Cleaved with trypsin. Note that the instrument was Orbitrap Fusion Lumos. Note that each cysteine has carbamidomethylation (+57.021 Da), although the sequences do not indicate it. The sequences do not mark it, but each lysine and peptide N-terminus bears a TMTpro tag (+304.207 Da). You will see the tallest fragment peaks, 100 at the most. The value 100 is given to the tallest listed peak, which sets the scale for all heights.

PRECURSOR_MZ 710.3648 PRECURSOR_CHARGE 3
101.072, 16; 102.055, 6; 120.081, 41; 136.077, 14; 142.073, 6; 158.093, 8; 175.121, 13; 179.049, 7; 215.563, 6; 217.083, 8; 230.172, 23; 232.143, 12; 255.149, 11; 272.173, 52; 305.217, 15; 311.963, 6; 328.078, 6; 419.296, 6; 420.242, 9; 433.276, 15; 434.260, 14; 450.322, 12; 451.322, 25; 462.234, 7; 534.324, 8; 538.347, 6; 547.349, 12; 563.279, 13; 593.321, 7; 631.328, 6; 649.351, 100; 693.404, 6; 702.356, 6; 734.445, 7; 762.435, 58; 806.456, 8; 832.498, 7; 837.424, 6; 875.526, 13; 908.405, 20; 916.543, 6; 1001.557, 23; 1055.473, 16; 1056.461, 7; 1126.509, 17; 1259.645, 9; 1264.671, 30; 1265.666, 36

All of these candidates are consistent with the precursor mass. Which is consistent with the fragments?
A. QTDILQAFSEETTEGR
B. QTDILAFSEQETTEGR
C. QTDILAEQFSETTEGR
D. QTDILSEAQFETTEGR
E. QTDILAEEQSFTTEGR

The answer is A. Matching the b and y ions to the spectrum gives 12 for A, 9 for B, 9 for C, 9 for D and 9 for E.

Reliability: confident
Fragment annotation: {"101.072": "imm. Q", "102.055": "imm. E", "120.081": "imm. F", "158.093": "y1-NH3", "175.121": "y1", "217.083": "internal TD", "232.143": "y2", "305.217": "whole tag", "433.276": "b1", "462.234": "y4", "534.324": "b2", "563.279": "y5", "649.351": "b3", "734.445": "a4", "762.435": "b4", "875.526": "b5", "908.405": "y8", "1055.473": "y9", "1126.509": "y10"}